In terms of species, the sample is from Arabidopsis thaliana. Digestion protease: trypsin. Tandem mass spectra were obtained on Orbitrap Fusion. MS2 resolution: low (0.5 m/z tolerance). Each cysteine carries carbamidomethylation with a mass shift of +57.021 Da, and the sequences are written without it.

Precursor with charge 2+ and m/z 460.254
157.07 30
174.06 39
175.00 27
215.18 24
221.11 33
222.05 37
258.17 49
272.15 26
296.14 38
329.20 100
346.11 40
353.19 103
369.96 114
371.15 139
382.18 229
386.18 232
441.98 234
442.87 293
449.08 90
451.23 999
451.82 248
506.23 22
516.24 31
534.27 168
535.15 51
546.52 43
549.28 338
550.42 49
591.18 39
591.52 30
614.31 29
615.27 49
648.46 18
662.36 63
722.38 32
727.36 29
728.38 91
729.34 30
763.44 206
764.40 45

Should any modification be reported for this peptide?
Nope.

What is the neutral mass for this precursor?
First m/z − 1.00728, then × 2: 918.493 Da.

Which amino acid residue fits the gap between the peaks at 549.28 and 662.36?
Subtraction gives 113.08, which matches the residue mass of leucine or isoleucine (L/I) (113.08).

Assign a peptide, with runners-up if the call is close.
GVTLYGGPR
Certainty: 0.99

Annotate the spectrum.
272.15 (y2); 329.20 (y3); 386.18 (y4); 549.28 (y5); 662.36 (y6); 763.44 (y7); 382.18 (y7++); 258.17 (b3); 371.15 (b4); 534.27 (b5); 591.18 (b6); 648.46 (b7); 353.19 (b4-H2O); 516.24 (b5-H2O); 727.36 (b8-H2O); 451.23 (precursor-H2O++); 535.15 (b5 isotope); 550.42 (y5 isotope); 764.40 (y7 isotope)

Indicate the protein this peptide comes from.
Delta-1-pyrroline-5-carboxylate synthase A (P5CSA, P54887), residues 572 to 580; it is shared, with other genes numbering 6.

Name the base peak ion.
m/z 451.23 is identified as precursor-H2O++, representing the whole peptide after loss of water.

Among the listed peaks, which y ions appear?
y2, y3, y4, y5, y6 and y7.